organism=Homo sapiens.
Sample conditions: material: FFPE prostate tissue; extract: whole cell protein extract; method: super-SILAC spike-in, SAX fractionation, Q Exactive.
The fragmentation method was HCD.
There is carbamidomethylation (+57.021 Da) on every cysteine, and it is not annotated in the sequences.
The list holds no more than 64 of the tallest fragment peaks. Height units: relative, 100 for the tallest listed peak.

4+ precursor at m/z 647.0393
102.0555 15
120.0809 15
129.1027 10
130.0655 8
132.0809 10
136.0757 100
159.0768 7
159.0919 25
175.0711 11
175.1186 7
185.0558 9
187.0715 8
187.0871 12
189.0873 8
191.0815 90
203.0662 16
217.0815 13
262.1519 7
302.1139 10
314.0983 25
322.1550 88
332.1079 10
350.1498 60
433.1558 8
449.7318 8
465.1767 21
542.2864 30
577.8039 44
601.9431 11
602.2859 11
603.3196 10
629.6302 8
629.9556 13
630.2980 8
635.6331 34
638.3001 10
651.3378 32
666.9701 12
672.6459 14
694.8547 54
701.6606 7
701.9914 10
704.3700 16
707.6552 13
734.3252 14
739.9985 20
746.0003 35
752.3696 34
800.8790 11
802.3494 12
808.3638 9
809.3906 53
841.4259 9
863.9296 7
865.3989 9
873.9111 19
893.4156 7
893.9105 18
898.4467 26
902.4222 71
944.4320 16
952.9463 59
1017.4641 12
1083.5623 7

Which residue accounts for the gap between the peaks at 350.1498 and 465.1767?
Peak-to-peak difference 115.0269; matches aspartate (D), residue mass 115.0269.

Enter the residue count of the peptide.
Number of residues: 23.

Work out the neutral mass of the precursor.
(m/z − 1.00728) × 4 = 2584.128 Da.

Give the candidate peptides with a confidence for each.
{"YWDSETGENDSFAGKGHTNQVSR": "firm, 99%"}

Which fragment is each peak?
E immonium at 102.0555, F immonium at 120.0809, Y immonium at 136.0757, internal TG at 159.0768, W immonium at 159.0919, internal DS-28 at 175.0711, y1 at 175.1186, internal DS-18 at 185.0558, internal GE at 187.0715, internal SE-28 at 189.0873, internal DS at 203.0662, internal SE at 217.0815, y2 at 262.1519, internal WD at 302.1139, internal DSE-18 at 314.0983, a2 at 322.1550, internal DSE at 332.1079, b2 at 350.1498, internal DSET at 433.1558, y8^2 at 449.7318, b3 at 465.1767, y10^2 at 542.2864, y11^2 at 577.8039, y17^3 at 601.9431, y5 at 603.3196, y18^3 at 635.6331, y12^2 at 651.3378, y13^2 at 694.8547, y6 at 704.3700, y20^3 at 707.6552, y21^3 at 746.0003, y14^2 at 752.3696, y15-17^2 at 800.8790, y15^2 at 809.3906, y7 at 841.4259, y16-17^2 at 865.3989, y16^2 at 873.9111, y17-18^2 at 893.4156, y17-17^2 at 893.9105, y8 at 898.4467, y17^2 at 902.4222, y18-17^2 at 944.4320, y18^2 at 952.9463, y19^2 at 1017.4641, y10 at 1083.5623

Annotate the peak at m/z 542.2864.
The ion y10^2 accounts for m/z 542.2864: the last 10 residues (GKGHTNQVSR), charge 2+.

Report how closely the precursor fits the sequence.
The computed m/z is 647.0376; the error is therefore +2.6 ppm.

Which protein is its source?
WD repeat-containing protein 1 (WDR1, O75083), residues 348 to 370.

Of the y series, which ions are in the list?
y1, y2, y5, y6, y7, y8, y10, y11, y12, y13, y14, y15, y16, y17, y18, y19, y20 and y21.